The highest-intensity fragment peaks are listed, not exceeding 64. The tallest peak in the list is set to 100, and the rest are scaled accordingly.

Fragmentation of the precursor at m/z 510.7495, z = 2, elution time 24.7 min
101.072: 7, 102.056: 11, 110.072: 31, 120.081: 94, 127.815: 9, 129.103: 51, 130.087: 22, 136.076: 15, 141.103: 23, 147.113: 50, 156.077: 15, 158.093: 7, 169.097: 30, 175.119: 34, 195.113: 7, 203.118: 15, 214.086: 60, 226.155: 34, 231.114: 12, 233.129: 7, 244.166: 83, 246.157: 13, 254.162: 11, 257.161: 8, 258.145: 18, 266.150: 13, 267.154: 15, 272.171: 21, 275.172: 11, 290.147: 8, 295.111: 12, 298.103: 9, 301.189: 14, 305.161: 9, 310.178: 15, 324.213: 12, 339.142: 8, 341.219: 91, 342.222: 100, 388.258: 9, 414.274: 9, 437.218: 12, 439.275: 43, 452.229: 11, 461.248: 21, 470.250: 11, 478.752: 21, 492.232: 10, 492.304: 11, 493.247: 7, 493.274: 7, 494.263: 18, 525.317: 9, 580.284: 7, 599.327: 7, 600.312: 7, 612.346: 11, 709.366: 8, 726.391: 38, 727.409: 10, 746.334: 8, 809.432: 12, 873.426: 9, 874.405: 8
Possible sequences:
1) FM[+15.9949]NSHLQK, 0.99
Molecular formula: C44H69N13O13S | Calculated mass: 1019.4859 Da | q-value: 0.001 | Neutral mass: 1019.484 Da
Interpreted peaks: imm Q (101.072), imm H (110.072), imm F (120.081), y1-18 (129.103), y1-17 (130.087), y1 (147.113), b2-64 (231.114), y2-18 (257.161), y2-17 (258.145), y2 (275.172), b2 (295.111), internal NSH (339.142), y3 (388.258), y7^2 (437.218), internal NSHL (452.229), prec-64^2 (478.752), y4 (525.317), y5 (612.346), y6-17 (709.366), y6 (726.391), b6 (746.334), y7-64 (809.432), y7 (873.426)

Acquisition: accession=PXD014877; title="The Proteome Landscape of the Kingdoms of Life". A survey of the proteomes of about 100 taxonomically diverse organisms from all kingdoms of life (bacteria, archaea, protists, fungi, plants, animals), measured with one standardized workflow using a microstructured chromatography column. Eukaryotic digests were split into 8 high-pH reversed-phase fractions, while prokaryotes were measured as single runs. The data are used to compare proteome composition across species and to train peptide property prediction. Recorded for this sample: organism: Gallus gallus; fraction: high-pH fraction 7. Protease for the digest: trypsin. Spectra were recorded on Q Exactive using HCD fragmentation.